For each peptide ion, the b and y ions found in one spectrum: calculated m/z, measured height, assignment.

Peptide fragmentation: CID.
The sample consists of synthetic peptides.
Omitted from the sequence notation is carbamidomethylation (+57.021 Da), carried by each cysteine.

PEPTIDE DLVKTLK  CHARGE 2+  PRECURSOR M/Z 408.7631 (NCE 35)
• MZ 147.113 | ab 9 | assignment y1
• MZ 229.118 | ab 39 | assignment b2
• MZ 245.173 | ab 1 | assignment y4²⁺
• MZ 260.197 | ab 2 | assignment y2
• MZ 279.168 | ab 1 | assignment b5²⁺
• MZ 294.708 | ab 6 | assignment y5²⁺
• MZ 328.187 | ab 6 | assignment b3
• MZ 351.250 | ab 57 | assignment y6²⁺
• MZ 361.245 | ab 16 | assignment y3
• MZ 456.282 | ab 2 | assignment b4
• MZ 489.340 | ab 42 | assignment y4
• MZ 557.329 | ab 3 | assignment b5
• MZ 588.408 | ab 100 | assignment y5
• MZ 670.413 | ab 11 | assignment b6
• MZ 701.492 | ab 1 | assignment y6

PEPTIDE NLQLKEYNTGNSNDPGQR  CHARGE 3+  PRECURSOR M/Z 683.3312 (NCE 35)
• MZ 228.134 | ab 8 | assignment b2
• MZ 229.130 | ab 2 | assignment y4²⁺
• MZ 299.190 | ab 1 | assignment b5²⁺
• MZ 303.178 | ab 1 | assignment y2
• MZ 343.664 | ab 1 | assignment y6²⁺
• MZ 356.193 | ab 9 | assignment b3
• MZ 360.199 | ab 3 | assignment y3
• MZ 387.180 | ab 3 | assignment y7²⁺
• MZ 444.202 | ab 10 | assignment y8²⁺
• MZ 445.243 | ab 1 | assignment b7²⁺
• MZ 457.252 | ab 100 | assignment y4
• MZ 469.277 | ab 9 | assignment b4
• MZ 472.713 | ab 8 | assignment y9²⁺
• MZ 502.264 | ab 3 | assignment b8²⁺
• MZ 523.237 | ab 13 | assignment y10²⁺
• MZ 552.788 | ab 7 | assignment b9²⁺
• MZ 572.279 | ab 31 | assignment y5
• MZ 580.258 | ab 13 | assignment y11²⁺
• MZ 581.299 | ab 11 | assignment b10²⁺
• MZ 597.372 | ab 3 | assignment b5
• MZ 638.320 | ab 16 | assignment b11²⁺
• MZ 661.790 | ab 3 | assignment y12²⁺
• MZ 686.322 | ab 1 | assignment y6
• MZ 726.311 | ab 7 | assignment y13²⁺
• MZ 726.414 | ab 7 | assignment b6
• MZ 738.857 | ab 12 | assignment b13²⁺
• MZ 773.354 | ab 21 | assignment y7
• MZ 790.358 | ab 14 | assignment y14²⁺
• MZ 796.371 | ab 56 | assignment b14²⁺
• MZ 846.900 | ab 23 | assignment y15²⁺
• MZ 887.397 | ab 15 | assignment y8
• MZ 889.478 | ab 14 | assignment b7
• MZ 910.930 | ab 54 | assignment y16²⁺
• MZ 937.437 | ab 9 | assignment b17²⁺
• MZ 944.418 | ab 11 | assignment y9
• MZ 1003.521 | ab 11 | assignment b8
• MZ 1045.466 | ab 2 | assignment y10
• MZ 1104.568 | ab 7 | assignment b9
• MZ 1159.509 | ab 1 | assignment y11
• MZ 1161.590 | ab 7 | assignment b10
• MZ 1275.633 | ab 2 | assignment b11
• MZ 1362.665 | ab 1 | assignment b12
• MZ 1451.615 | ab 1 | assignment y13
• MZ 1591.735 | ab 1 | assignment b14

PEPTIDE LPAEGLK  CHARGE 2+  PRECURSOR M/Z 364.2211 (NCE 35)
• MZ 147.113 | ab 1 | assignment y1
• MZ 211.144 | ab 8 | assignment b2
• MZ 259.153 | ab 1 | assignment y5²⁺
• MZ 260.197 | ab 1 | assignment y2
• MZ 282.181 | ab 1 | assignment b3
• MZ 307.679 | ab 100 | assignment y6²⁺
• MZ 317.218 | ab 3 | assignment y3
• MZ 411.224 | ab 2 | assignment b4
• MZ 446.261 | ab 2 | assignment y4
• MZ 468.245 | ab 1 | assignment b5
• MZ 517.298 | ab 34 | assignment y5
• MZ 581.329 | ab 2 | assignment b6
• MZ 614.351 | ab 53 | assignment y6

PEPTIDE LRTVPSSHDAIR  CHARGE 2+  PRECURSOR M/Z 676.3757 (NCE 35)
• MZ 270.192 | ab 6 | assignment b2
• MZ 288.203 | ab 3 | assignment y2
• MZ 349.683 | ab 1 | assignment y6²⁺
• MZ 359.240 | ab 60 | assignment y3
• MZ 371.216 | ab 5 | assignment b7²⁺
• MZ 371.240 | ab 5 | assignment b3
• MZ 393.199 | ab 1 | assignment y7²⁺
• MZ 439.746 | ab 2 | assignment b8²⁺
• MZ 441.725 | ab 12 | assignment y8²⁺
• MZ 470.309 | ab 9 | assignment b4
• MZ 474.267 | ab 6 | assignment y4
• MZ 491.259 | ab 3 | assignment y9²⁺
• MZ 497.259 | ab 20 | assignment b9²⁺
• MZ 532.778 | ab 42 | assignment b10²⁺
• MZ 541.783 | ab 1 | assignment y10²⁺
• MZ 567.361 | ab 2 | assignment b5
• MZ 589.320 | ab 10 | assignment b11²⁺
• MZ 611.326 | ab 9 | assignment y5
• MZ 619.834 | ab 4 | assignment y11²⁺
• MZ 654.393 | ab 14 | assignment b6
• MZ 698.358 | ab 4 | assignment y6
• MZ 741.425 | ab 4 | assignment b7
• MZ 785.390 | ab 4 | assignment y7
• MZ 878.484 | ab 6 | assignment b8
• MZ 882.443 | ab 68 | assignment y8
• MZ 981.511 | ab 13 | assignment y9
• MZ 993.511 | ab 100 | assignment b9
• MZ 1064.548 | ab 11 | assignment b10
• MZ 1082.559 | ab 32 | assignment y10
• MZ 1177.632 | ab 18 | assignment b11

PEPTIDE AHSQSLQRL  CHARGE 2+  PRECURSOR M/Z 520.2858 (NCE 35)
• MZ 209.103 | ab 35 | assignment b2
• MZ 256.117 | ab 1 | assignment b5²⁺
• MZ 288.203 | ab 4 | assignment y2
• MZ 296.135 | ab 6 | assignment b3
• MZ 308.692 | ab 1 | assignment y5²⁺
• MZ 372.722 | ab 1 | assignment y6²⁺
• MZ 376.688 | ab 1 | assignment b7²⁺
• MZ 416.238 | ab 5 | assignment y7²⁺
• MZ 416.262 | ab 5 | assignment y3
• MZ 424.194 | ab 4 | assignment b4
• MZ 454.738 | ab 25 | assignment b8²⁺
• MZ 484.767 | ab 17 | assignment y8²⁺
• MZ 511.226 | ab 100 | assignment b5
• MZ 529.346 | ab 4 | assignment y4
• MZ 616.378 | ab 8 | assignment y5
• MZ 624.310 | ab 3 | assignment b6
• MZ 744.436 | ab 21 | assignment y6
• MZ 752.369 | ab 3 | assignment b7
• MZ 831.468 | ab 61 | assignment y7
• MZ 908.470 | ab 1 | assignment b8
• MZ 968.527 | ab 1 | assignment y8

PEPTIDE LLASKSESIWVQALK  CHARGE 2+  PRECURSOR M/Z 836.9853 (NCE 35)
• MZ 260.197 | ab 2 | assignment y2
• MZ 298.213 | ab 3 | assignment b3
• MZ 331.234 | ab 8 | assignment y3
• MZ 365.211 | ab 1 | assignment b7²⁺
• MZ 385.245 | ab 6 | assignment b4
• MZ 429.266 | ab 1 | assignment y7²⁺
• MZ 459.293 | ab 13 | assignment y4
• MZ 465.269 | ab 1 | assignment b9²⁺
• MZ 513.340 | ab 9 | assignment b5
• MZ 537.303 | ab 1 | assignment y9²⁺
• MZ 558.308 | ab 18 | assignment b10²⁺
• MZ 558.361 | ab 18 | assignment y5
• MZ 600.372 | ab 11 | assignment b6
• MZ 607.843 | ab 2 | assignment b11²⁺
• MZ 644.867 | ab 12 | assignment y11²⁺
• MZ 671.872 | ab 3 | assignment b12²⁺
• MZ 688.383 | ab 29 | assignment y12²⁺
• MZ 707.390 | ab 15 | assignment b13²⁺
• MZ 723.901 | ab 54 | assignment y13²⁺
• MZ 729.414 | ab 13 | assignment b7
• MZ 744.440 | ab 38 | assignment y6
• MZ 763.932 | ab 3 | assignment b14²⁺
• MZ 780.443 | ab 14 | assignment y14²⁺
• MZ 816.446 | ab 6 | assignment b8
• MZ 857.524 | ab 12 | assignment y7
• MZ 929.530 | ab 18 | assignment b9
• MZ 944.556 | ab 29 | assignment y8
• MZ 1073.599 | ab 29 | assignment y9
• MZ 1115.609 | ab 9 | assignment b10
• MZ 1160.631 | ab 100 | assignment y10
• MZ 1214.678 | ab 15 | assignment b11
• MZ 1288.726 | ab 12 | assignment y11
• MZ 1342.737 | ab 6 | assignment b12
• MZ 1375.758 | ab 9 | assignment y12
• MZ 1413.774 | ab 6 | assignment b13
• MZ 1446.795 | ab 7 | assignment y13
• MZ 1526.858 | ab 6 | assignment b14
• MZ 1559.879 | ab 1 | assignment y14

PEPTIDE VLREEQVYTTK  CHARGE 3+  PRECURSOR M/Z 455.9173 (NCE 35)
• MZ 147.113 | ab 1 | assignment y1
• MZ 175.108 | ab 1 | assignment y3²⁺
• MZ 185.134 | ab 13 | assignment b3²⁺
• MZ 213.160 | ab 8 | assignment b2
• MZ 248.160 | ab 2 | assignment y2
• MZ 249.655 | ab 1 | assignment b4²⁺
• MZ 256.639 | ab 6 | assignment y4²⁺
• MZ 306.174 | ab 6 | assignment y5²⁺
• MZ 314.177 | ab 4 | assignment b5²⁺
• MZ 349.208 | ab 14 | assignment y3
• MZ 369.261 | ab 21 | assignment b3
• MZ 370.203 | ab 6 | assignment y6²⁺
• MZ 378.206 | ab 40 | assignment b6²⁺
• MZ 427.740 | ab 24 | assignment b7²⁺
• MZ 434.724 | ab 2 | assignment y7²⁺
• MZ 498.303 | ab 2 | assignment b4
• MZ 499.245 | ab 1 | assignment y8²⁺
• MZ 509.272 | ab 3 | assignment b8²⁺
• MZ 512.271 | ab 75 | assignment y4
• MZ 559.796 | ab 2 | assignment b9²⁺
• MZ 577.296 | ab 100 | assignment y9²⁺
• MZ 610.320 | ab 1 | assignment b10²⁺
• MZ 611.340 | ab 40 | assignment y5
• MZ 627.346 | ab 9 | assignment b5
• MZ 633.838 | ab 52 | assignment y10²⁺
• MZ 739.398 | ab 5 | assignment y6
• MZ 755.405 | ab 23 | assignment b6
• MZ 854.473 | ab 5 | assignment b7
• MZ 868.441 | ab 1 | assignment y7
• MZ 997.484 | ab 1 | assignment y8
• MZ 1017.536 | ab 1 | assignment b8

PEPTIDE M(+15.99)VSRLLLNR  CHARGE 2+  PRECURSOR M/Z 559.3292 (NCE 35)
• MZ 175.119 | ab 63 | assignment y1
• MZ 247.111 | ab 18 | assignment b2
• MZ 258.169 | ab 3 | assignment y4²⁺
• MZ 289.162 | ab 33 | assignment y2
• MZ 302.168 | ab 4 | assignment b5²⁺
• MZ 314.711 | ab 3 | assignment y5²⁺
• MZ 334.143 | ab 6 | assignment b3
• MZ 358.710 | ab 10 | assignment b6²⁺
• MZ 392.761 | ab 13 | assignment y6²⁺
• MZ 402.246 | ab 61 | assignment y3
• MZ 415.252 | ab 20 | assignment b7²⁺
• MZ 436.277 | ab 17 | assignment y7²⁺
• MZ 472.273 | ab 22 | assignment b8²⁺
• MZ 485.811 | ab 23 | assignment y8²⁺
• MZ 490.244 | ab 23 | assignment b4
• MZ 515.330 | ab 79 | assignment y4
• MZ 603.328 | ab 20 | assignment b5
• MZ 628.414 | ab 89 | assignment y5
• MZ 716.412 | ab 52 | assignment b6
• MZ 784.515 | ab 2 | assignment y6
• MZ 829.496 | ab 69 | assignment b7
• MZ 871.547 | ab 4 | assignment y7
• MZ 943.539 | ab 100 | assignment b8

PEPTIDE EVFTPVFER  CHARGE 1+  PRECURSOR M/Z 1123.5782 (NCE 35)
• MZ 376.187 | ab 2 | assignment b3
• MZ 451.230 | ab 5 | assignment y3
• MZ 477.234 | ab 3 | assignment b4
• MZ 550.298 | ab 2 | assignment y4
• MZ 574.287 | ab 5 | assignment b5
• MZ 647.351 | ab 32 | assignment y5
• MZ 673.356 | ab 4 | assignment b6
• MZ 748.399 | ab 12 | assignment y6
• MZ 820.424 | ab 4 | assignment b7
• MZ 895.467 | ab 11 | assignment y7
• MZ 949.467 | ab 4 | assignment b8
• MZ 994.536 | ab 100 | assignment y8

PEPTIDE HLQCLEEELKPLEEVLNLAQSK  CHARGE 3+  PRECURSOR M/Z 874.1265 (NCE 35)
• MZ 251.150 | ab 3 | assignment b2
• MZ 270.123 | ab 1 | assignment b4²⁺
• MZ 326.665 | ab 1 | assignment b5²⁺
• MZ 362.203 | ab 5 | assignment y3
• MZ 379.209 | ab 1 | assignment b3
• MZ 387.229 | ab 1 | assignment y7²⁺
• MZ 391.187 | ab 1 | assignment b6²⁺
• MZ 433.241 | ab 7 | assignment y4
• MZ 436.764 | ab 1 | assignment y8²⁺
• MZ 455.708 | ab 1 | assignment b7²⁺
• MZ 501.285 | ab 1 | assignment y9²⁺
• MZ 520.229 | ab 1 | assignment b8²⁺
• MZ 539.240 | ab 2 | assignment b4
• MZ 546.325 | ab 4 | assignment y5
• MZ 576.771 | ab 1 | assignment b9²⁺
• MZ 622.348 | ab 2 | assignment y11²⁺
• MZ 652.324 | ab 8 | assignment b5
• MZ 660.367 | ab 18 | assignment y6
• MZ 670.875 | ab 20 | assignment y12²⁺
• MZ 689.345 | ab 5 | assignment b11²⁺
• MZ 734.922 | ab 20 | assignment y13²⁺
• MZ 745.887 | ab 4 | assignment b12²⁺
• MZ 773.452 | ab 20 | assignment y7
• MZ 781.366 | ab 14 | assignment b6
• MZ 791.464 | ab 19 | assignment y14²⁺
• MZ 810.409 | ab 8 | assignment b13²⁺
• MZ 855.985 | ab 14 | assignment y15²⁺
• MZ 910.409 | ab 14 | assignment b7
• MZ 920.507 | ab 9 | assignment y16²⁺
• MZ 924.464 | ab 11 | assignment b15²⁺
• MZ 981.006 | ab 15 | assignment b16²⁺
• MZ 985.028 | ab 5 | assignment y17²⁺
• MZ 1001.563 | ab 17 | assignment y9
• MZ 1038.027 | ab 6 | assignment b17²⁺
• MZ 1039.451 | ab 43 | assignment b8
• MZ 1041.570 | ab 7 | assignment y18²⁺
• MZ 1094.570 | ab 12 | assignment b18²⁺
• MZ 1121.585 | ab 18 | assignment y19²⁺
• MZ 1130.088 | ab 29 | assignment b19²⁺
• MZ 1130.605 | ab 29 | assignment y10
• MZ 1152.535 | ab 79 | assignment b9
• MZ 1185.615 | ab 54 | assignment y20²⁺
• MZ 1194.117 | ab 14 | assignment b20²⁺
• MZ 1237.633 | ab 4 | assignment b21²⁺
• MZ 1242.157 | ab 21 | assignment y21²⁺
• MZ 1243.689 | ab 14 | assignment y11
• MZ 1280.630 | ab 15 | assignment b10
• MZ 1340.742 | ab 100 | assignment y12
• MZ 1377.683 | ab 1 | assignment b11
• MZ 1468.837 | ab 4 | assignment y13
• MZ 1490.767 | ab 1 | assignment b12
• MZ 1581.921 | ab 1 | assignment y14
• MZ 1619.810 | ab 1 | assignment b13
• MZ 1710.964 | ab 1 | assignment y15
• MZ 1840.006 | ab 1 | assignment y16
• MZ 1847.921 | ab 1 | assignment b15

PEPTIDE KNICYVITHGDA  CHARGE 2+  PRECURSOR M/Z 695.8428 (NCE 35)
• MZ 243.145 | ab 2 | assignment b2
• MZ 262.103 | ab 1 | assignment y3
• MZ 356.229 | ab 4 | assignment b3
• MZ 399.162 | ab 20 | assignment y4
• MZ 438.217 | ab 1 | assignment y8²⁺
• MZ 446.241 | ab 1 | assignment b7²⁺
• MZ 496.765 | ab 1 | assignment b8²⁺
• MZ 500.210 | ab 33 | assignment y5
• MZ 516.260 | ab 2 | assignment b4
• MZ 518.232 | ab 1 | assignment y9²⁺
• MZ 565.295 | ab 24 | assignment b9²⁺
• MZ 574.774 | ab 1 | assignment y10²⁺
• MZ 593.805 | ab 26 | assignment b10²⁺
• MZ 613.294 | ab 27 | assignment y6
• MZ 631.795 | ab 2 | assignment y11²⁺
• MZ 651.319 | ab 100 | assignment b11²⁺
• MZ 679.323 | ab 11 | assignment b5
• MZ 712.362 | ab 12 | assignment y7
• MZ 778.392 | ab 19 | assignment b6
• MZ 875.426 | ab 16 | assignment y8
• MZ 891.476 | ab 40 | assignment b7
• MZ 992.523 | ab 36 | assignment b8
• MZ 1035.456 | ab 22 | assignment y9
• MZ 1129.582 | ab 3 | assignment b9
• MZ 1148.541 | ab 14 | assignment y10
• MZ 1186.604 | ab 1 | assignment b10
• MZ 1262.583 | ab 34 | assignment y11